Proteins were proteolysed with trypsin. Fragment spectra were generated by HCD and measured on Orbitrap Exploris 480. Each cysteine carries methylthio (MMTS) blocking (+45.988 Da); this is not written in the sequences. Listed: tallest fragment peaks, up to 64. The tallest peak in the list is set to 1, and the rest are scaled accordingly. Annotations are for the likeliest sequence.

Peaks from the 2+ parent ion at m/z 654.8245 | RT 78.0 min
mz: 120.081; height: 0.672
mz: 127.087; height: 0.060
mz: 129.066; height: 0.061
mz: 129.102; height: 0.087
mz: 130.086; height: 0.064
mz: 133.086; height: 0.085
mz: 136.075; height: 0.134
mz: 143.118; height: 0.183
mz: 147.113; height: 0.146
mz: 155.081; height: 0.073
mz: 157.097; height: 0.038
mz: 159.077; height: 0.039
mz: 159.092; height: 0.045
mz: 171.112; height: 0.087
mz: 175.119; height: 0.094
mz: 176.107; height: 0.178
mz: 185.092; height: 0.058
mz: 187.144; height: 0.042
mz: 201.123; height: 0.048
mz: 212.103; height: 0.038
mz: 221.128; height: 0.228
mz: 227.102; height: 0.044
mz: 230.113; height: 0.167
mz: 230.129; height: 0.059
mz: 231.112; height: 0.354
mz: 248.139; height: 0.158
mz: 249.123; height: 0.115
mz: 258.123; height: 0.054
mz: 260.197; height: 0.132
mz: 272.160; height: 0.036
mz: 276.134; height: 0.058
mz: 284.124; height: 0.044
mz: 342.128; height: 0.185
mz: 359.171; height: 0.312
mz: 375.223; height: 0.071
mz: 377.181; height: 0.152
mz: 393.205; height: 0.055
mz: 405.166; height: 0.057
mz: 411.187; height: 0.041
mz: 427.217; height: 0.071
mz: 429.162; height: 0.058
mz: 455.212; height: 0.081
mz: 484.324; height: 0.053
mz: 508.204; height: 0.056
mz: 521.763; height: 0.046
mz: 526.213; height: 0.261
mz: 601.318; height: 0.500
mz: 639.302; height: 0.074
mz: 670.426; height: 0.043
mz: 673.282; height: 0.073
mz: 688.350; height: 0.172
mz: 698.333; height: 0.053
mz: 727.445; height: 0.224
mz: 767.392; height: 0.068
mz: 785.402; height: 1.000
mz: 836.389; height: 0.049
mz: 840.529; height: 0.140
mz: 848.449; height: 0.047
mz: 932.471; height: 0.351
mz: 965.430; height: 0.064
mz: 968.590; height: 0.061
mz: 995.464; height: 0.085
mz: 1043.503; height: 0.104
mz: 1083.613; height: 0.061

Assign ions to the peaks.
y7 785.402, imm(F) 120.081, y5 601.318, b2-H2O 231.112, y8 932.471, b3-H2O 359.171, PSPED internal 526.213, a2 221.128, PED internal 342.128, y6 688.350, TQ internal 230.113, QF-CO internal 248.139, b3 377.181, y1 147.113, y2 260.197, b2 249.123, y9-NH3 1043.503, y1-H2O 129.102, PEDI internal 455.212, PSPEDI internal 639.302, y3 375.223, y7-H2O 767.392, y1-NH3 130.086, SPED internal 429.162, QF internal 276.134, PS internal 185.092, y7(2+) 393.205, y9-H2O(2+) 521.763, PE internal 227.102, PSPE internal 411.187, TQ-H2O internal 212.103, PS-CO internal 157.097

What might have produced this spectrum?
FTQFPSPEDIK
Assignment confidence: confident
Lower-ranked matches: -

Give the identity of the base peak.
The ion y7 gives the peak at m/z 785.402; it corresponds to the last 7 residues (PSPEDIK), charge 1+.

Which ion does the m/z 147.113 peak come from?
Ion: y1. m/z: 147.113. Corresponds to the last residue (K), charge 1+.

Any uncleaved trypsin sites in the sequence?
Missed cleavages: none.